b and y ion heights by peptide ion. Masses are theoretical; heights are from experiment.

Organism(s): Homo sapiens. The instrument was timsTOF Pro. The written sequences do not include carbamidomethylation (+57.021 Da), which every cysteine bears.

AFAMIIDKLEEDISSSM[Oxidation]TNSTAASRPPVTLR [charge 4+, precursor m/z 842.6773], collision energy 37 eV
219.113; I=37 "b2",
290.150; I=100 "b3",
421.190; I=56 "b4",
445.744; I=98 "b8(2+)",
498.801; I=63 "y9(2+)",
534.274; I=41 "b5",
534.320; I=55 "y10(2+)",
628.359; I=69 "y12(2+)",
631.328; I=55 "b11(2+)",
647.359; I=50 "b6",
682.425; I=57 "y6",
685.381; I=67 "y13(2+)",
688.842; I=85 "b12(2+)",
735.905; I=97 "y14(2+)",
745.384; I=62 "b13(2+)",
809.422; I=51 "y15(2+)",
852.939; I=60 "y16(2+)",
890.480; I=32 "b8",
896.455; I=58 "y17(2+)",
939.971; I=96 "y18(2+)",
996.513; I=51 "y19(2+)",
1003.565; I=18 "b9",
1118.547; I=43 "y21(2+)",
1132.607; I=33 "b10",
1183.069; I=69 "y22(2+)",
1261.650; I=16 "b11",
1376.677; I=33 "b12",
1417.714; I=49 "y26(2+)"

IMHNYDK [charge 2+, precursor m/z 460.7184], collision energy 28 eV
382.191; I=40 "b3",
425.203; I=53 "y3",
496.234; I=60 "b4",
539.246; I=50 "y4",
676.305; I=100 "y5",
774.324; I=44 "b6",
807.345; I=52 "y6"

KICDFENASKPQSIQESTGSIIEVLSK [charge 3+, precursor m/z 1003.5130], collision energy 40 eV
517.244; I=24 "b4",
664.312; I=88 "b5",
709.840; I=61 "b12(2+)",
801.508; I=30 "y7",
809.898; I=65 "b14(2+)",
907.398; I=15 "b7",
938.449; I=28 "b16(2+)",
945.562; I=96 "y9",
972.536; I=33 "y18(2+)",
978.435; I=37 "b8",
1032.489; I=53 "b18(2+)",
1104.516; I=57 "b20(2+)",
1133.641; I=44 "y11",
1173.113; I=100 "y22(2+)",
1193.562; I=38 "b10",
1262.684; I=37 "y12",
1431.713; I=60 "b26(2+)"

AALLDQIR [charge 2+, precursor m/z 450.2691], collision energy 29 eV
416.262; I=57 "y3",
531.289; I=92 "y4",
644.373; I=98 "y5",
757.457; I=100 "y6",
828.494; I=32 "y7"

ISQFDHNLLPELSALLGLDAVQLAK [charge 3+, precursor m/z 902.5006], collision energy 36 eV
459.293; I=39 "y4",
558.361; I=13 "y5",
647.825; I=35 "b11(2+)",
704.367; I=42 "b12(2+)",
744.425; I=86 "y7",
747.883; I=38 "b13(2+)",
783.402; I=35 "b14(2+)",
819.477; I=100 "y16(2+)",
839.944; I=44 "b15(2+)",
857.509; I=23 "y8",
896.486; I=70 "b16(2+)",
914.531; I=61 "y9",
924.996; I=50 "b17(2+)",
955.463; I=26 "b8",
1027.615; I=25 "y10",
1068.547; I=22 "b9",
1124.105; I=20 "b21(2+)",
1140.699; I=30 "y11",
1244.676; I=57 "b23(2+)",
1298.768; I=29 "y13"

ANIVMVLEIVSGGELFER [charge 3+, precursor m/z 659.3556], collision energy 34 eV
299.171; I=100 "b3",
398.240; I=65 "b4",
451.230; I=50 "y3",
564.314; I=47 "y4",
628.349; I=60 "b6",
693.357; I=58 "y5",
724.393; I=77 "y13(2+)",
741.433; I=88 "b7",
750.378; I=51 "y6",
807.400; I=81 "y7",
870.475; I=90 "b8",
894.432; I=75 "y8",
983.559; I=52 "b9",
993.500; I=100 "y9"

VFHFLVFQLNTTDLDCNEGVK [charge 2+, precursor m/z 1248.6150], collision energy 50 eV
384.203; I=84 "b3",
531.271; I=9 "b4",
546.288; I=37 "y5",
644.355; I=68 "b5",
706.319; I=38 "y6",
743.424; I=90 "b6",
821.346; I=82 "y7",
890.492; I=65 "b7",
1245.678; I=44 "b10",
1251.552; I=100 "y11"

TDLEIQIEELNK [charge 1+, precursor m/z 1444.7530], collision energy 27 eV
459.209; I=65 "b4",
503.282; I=58 "y4",
572.293; I=92 "b5",
632.325; I=100 "y5",
700.351; I=73 "b6",
873.468; I=42 "y7",
1184.604; I=83 "b10",
1298.647; I=57 "b11"

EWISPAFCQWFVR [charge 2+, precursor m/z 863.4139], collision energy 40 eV
274.187; I=42 "y2",
316.129; I=56 "b2",
429.213; I=93 "b3",
607.335; I=22 "y4",
613.298; I=15 "b5",
684.335; I=46 "b6",
735.394; I=75 "y5",
831.404; I=52 "b7",
895.424; I=38 "y6",
1042.493; I=17 "y7",
1113.530; I=100 "y8",
1119.493; I=85 "b9",
1210.583; I=42 "y9",
1297.615; I=73 "y10",
1410.699; I=63 "y11"

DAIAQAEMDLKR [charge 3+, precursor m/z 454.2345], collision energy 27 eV
416.298; I=86 "y3",
495.755; I=63 "y8(2+)",
531.325; I=85 "y4",
623.335; I=38 "y11(2+)",
662.365; I=76 "y5",
699.331; I=21 "b7",
791.408; I=38 "y6",
862.445; I=100 "y7",
990.504; I=51 "y8",
1061.541; I=34 "y9"